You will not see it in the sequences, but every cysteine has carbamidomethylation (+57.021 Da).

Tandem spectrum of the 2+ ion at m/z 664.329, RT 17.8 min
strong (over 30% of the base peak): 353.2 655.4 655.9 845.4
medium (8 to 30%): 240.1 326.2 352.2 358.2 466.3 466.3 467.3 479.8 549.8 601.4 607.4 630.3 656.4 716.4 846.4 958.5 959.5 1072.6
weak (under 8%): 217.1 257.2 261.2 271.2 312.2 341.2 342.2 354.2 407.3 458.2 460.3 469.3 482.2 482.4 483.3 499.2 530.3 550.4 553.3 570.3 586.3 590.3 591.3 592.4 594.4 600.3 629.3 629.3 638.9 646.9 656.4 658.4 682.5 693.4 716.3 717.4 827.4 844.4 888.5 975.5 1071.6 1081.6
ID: QQLLESYFDGK
Reliability: high, 99%
PTMs: none
Calculated monoisotopic mass: 1326.6456 Da
Protein match: Endoplasmic reticulum chaperone BiP (KAR2, P16474)
Precursor neutral mass: 1326.643 Da
Specificity: one end was not made by the enzyme
Peak identities: 629.3 y5; 716.4 y6; 845.4 y7; 958.5 y8; 479.8 y8++; 1071.6 y9; 600.3 y10++; 257.2 b2; 483.3 b4; 827.4 y7-H2O; 240.1 b2-NH3; 352.2 b3-H2O; 353.2 b3-NH3; 594.4 b5-H2O; 844.4 b7-H2O; 342.2 a3; 466.3 y4 or b4-NH3; 655.4 parent-H2O++; 354.2 b3-NH3 13C; 717.4 y6 13C; 846.4 y7 13C

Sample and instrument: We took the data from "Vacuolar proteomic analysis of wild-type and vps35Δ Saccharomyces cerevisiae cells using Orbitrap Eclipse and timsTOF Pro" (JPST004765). The biological material was derived from Saccharomyces cerevisiae. Enzyme: trypsin. MS2 resolution: low (0.5 m/z tolerance).